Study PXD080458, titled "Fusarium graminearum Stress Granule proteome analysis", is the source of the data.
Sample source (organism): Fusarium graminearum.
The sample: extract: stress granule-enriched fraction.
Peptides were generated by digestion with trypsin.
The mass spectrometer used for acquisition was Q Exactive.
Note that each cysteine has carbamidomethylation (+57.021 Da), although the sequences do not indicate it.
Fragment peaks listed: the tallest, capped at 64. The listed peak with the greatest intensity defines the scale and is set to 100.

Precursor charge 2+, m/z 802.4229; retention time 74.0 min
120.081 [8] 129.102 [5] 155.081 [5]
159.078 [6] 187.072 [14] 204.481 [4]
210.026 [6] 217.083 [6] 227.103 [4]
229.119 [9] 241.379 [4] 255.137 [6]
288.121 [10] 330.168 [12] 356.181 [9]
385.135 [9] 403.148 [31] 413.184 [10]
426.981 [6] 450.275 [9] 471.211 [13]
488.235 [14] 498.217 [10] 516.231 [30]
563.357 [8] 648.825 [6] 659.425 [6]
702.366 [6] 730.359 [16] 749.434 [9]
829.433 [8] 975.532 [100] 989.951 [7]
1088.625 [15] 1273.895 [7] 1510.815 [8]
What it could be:
  DATDLIPEWLGFVK	0.99
PTMs: none | Chemical formula: C76H114N16O22 | Monoisotopic mass: 1602.8294 Da | Precursor mass error: +1.2 ppm | Backbone bonds with an ion: 8 of 13 | Organism: Gibberella zeae | Neutral mass: 1602.831 Da | Cleavage: one end was not made by the enzyme | Residues the ladder does not order: D1-A2, P7-E8, G11-K14
What each peak is:
120.081 [8] [immonium F] 129.102 [5] [y1-H2O] 155.081 [5] [none]
159.078 [6] [a2] 187.072 [14] [b2] 204.481 [4] [none]
210.026 [6] [none] 217.083 [6] [int(TD)] 227.103 [4] [int(PE)]
229.119 [9] [int(DL)] 241.379 [4] [none] 255.137 [6] [none]
288.121 [10] [b3] 330.168 [12] [int(TDL)] 356.181 [9] [none]
385.135 [9] [b4-H2O] 403.148 [31] [b4] 413.184 [10] [int(PEW)]
426.981 [6] [none] 450.275 [9] [y4] 471.211 [13] [none]
488.235 [14] [a5] 498.217 [10] [b5-H2O] 516.231 [30] [b5]
563.357 [8] [y5] 648.825 [6] [none] 659.425 [6] [none]
702.366 [6] [none] 730.359 [16] [int(PEWLGF)] 749.434 [9] [y6]
829.433 [8] [none] 975.532 [100] [y8] 989.951 [7] [none]
1088.625 [15] [y9] 1273.895 [7] [none] 1510.815 [8] [none]